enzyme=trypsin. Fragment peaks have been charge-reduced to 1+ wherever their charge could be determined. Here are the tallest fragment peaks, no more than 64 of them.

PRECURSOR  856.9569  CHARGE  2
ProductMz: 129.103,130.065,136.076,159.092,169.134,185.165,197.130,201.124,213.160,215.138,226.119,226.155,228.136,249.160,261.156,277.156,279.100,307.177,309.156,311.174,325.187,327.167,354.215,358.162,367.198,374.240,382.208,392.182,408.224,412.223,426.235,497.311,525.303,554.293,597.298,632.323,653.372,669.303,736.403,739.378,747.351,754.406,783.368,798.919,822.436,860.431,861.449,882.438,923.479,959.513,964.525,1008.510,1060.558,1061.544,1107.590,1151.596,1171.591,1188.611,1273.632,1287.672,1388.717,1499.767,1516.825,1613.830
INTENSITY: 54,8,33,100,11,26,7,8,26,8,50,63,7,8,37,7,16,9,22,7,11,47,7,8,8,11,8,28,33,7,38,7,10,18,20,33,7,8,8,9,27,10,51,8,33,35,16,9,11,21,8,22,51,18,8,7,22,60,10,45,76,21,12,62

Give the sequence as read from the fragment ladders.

The precursor appears at m/z 856.9569 with charge 2+; its neutral mass is 1711.899 Da.

y series from the C-terminal end, starting value H2O + H+ (19.018):
y2 261.156: +242.138 = possibly E + L/I, or K + N
y3 374.240: +113.084 = L/I
y5 632.323: +258.083 = possibly E + E
y6 747.351: +115.028 = D
y7 860.431: +113.080 = L/I
y8 959.513: +99.082 = V
y9 1060.558: +101.045 = T
y10 1188.611: +128.053 = Q
y11 1287.672: +99.061 = V
y12 1388.717: +101.045 = T
y14 1613.830: +225.113 = possibly P + Q
Taking the last y ion from MH+ leaves 99.08 = V

b-ion ladder, read starting at the N-terminus, from a single proton (1.007):
b2 197.130: +196.123 = possibly P + V
b3 325.187: +128.057 = Q
b4 426.235: +101.048 = T
b5 525.303: +99.068 = V
b6 653.372: +128.069 = Q
b7 754.406: +101.034 = T

b 197.130 plus y 1613.830 differs from the neutral mass plus two protons by 97.05 = P

From these steps alone: VPQTVQTVLD{258.083}L{242.138}. Mass does not tell L from I, so L stands for either.

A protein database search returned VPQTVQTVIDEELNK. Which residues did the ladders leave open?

EE accounts for the 258.083 gap (calc. 258.085).
NK accounts for the 242.138 gap (calc. 242.138).
Total: 1711.899 Da calculated, 1711.899 Da from the precursor.

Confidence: very strong, 99%
Assigned peaks:
- 129.103: y1-H2O
- 169.134: a2
- 185.165: int(VI-CO)
- 197.130: b2
- 201.124: int(TV)
- 213.160: int(VI)
- 226.119: int(PQ)
- 228.136: int(VQ)
- 261.156: y2
- 307.177: b3-H2O
- 309.156: int(PQT-H2O)
- 325.187: b3
- 327.167: int(PQT)
- 358.162: int(IDE)
- 374.240: y3
- 408.224: b4-H2O
- 426.235: b4
- 497.311: a5
- 525.303: b5
- 554.293: int(PQTVQ)
- 632.323: y5
- 653.372: b6
- 736.403: b7-H2O
- 747.351: y6
- 754.406: b7
- 798.919: y14-NH3++
- 860.431: y7
- 959.513: y8
- 1060.558: y9
- 1171.591: y10-NH3
- 1188.611: y10
- 1287.672: y11
- 1388.717: y12
- 1499.767: y13-NH3
- 1613.830: y14